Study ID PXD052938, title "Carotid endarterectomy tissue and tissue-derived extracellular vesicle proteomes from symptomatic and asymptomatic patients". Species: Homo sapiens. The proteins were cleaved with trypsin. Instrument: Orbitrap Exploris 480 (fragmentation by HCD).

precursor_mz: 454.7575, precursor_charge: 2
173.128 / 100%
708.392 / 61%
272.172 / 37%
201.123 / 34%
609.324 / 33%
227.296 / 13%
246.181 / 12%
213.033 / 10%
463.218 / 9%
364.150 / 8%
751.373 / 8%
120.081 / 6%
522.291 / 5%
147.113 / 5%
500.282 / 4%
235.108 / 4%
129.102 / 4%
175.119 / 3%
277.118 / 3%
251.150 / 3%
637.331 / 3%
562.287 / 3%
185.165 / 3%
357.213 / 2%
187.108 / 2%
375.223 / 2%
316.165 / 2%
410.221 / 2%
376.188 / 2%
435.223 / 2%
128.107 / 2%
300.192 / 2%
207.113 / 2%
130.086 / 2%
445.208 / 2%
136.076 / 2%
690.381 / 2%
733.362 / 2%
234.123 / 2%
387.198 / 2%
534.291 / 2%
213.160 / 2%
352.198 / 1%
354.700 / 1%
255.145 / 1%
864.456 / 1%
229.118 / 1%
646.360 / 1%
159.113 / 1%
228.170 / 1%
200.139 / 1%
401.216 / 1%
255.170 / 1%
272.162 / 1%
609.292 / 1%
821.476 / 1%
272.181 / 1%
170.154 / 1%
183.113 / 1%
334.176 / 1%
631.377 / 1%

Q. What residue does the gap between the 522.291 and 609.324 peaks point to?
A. Spacing 87.033 -> serine (S), residue mass 87.032.

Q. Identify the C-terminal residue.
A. Lysine, symbol K.

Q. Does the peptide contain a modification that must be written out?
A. No, none to report.

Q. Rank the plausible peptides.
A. {"SLVSFEVK": "very strong"}

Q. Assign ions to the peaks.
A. 147.113 (y1), 246.181 (y2), 375.223 (y3), 522.291 (y4), 609.324 (y5), 708.392 (y6), 354.700 (y6²⁺), 821.476 (y7), 201.123 (b2), 300.192 (b3), 534.291 (b5), 129.102 (y1-H2O), 130.086 (y1-NH3), 228.170 (y2-H2O), 357.213 (y3-H2O), 690.381 (y6-H2O), 183.113 (b2-H2O), 173.128 (a2), 159.113 (int. VS-CO), 185.165 (int. LV-CO), 187.108 (int. VS), 207.113 (int. SF-CO), 213.160 (int. LV), 229.118 (int. EV), 235.108 (int. SF), 277.118 (int. FE), 316.165 (int. VSF-H2O), 334.176 (int. VSF), 364.150 (int. SFE), 376.188 (int. FEV), 463.218 (int. VSFE), 120.081 (imm(F))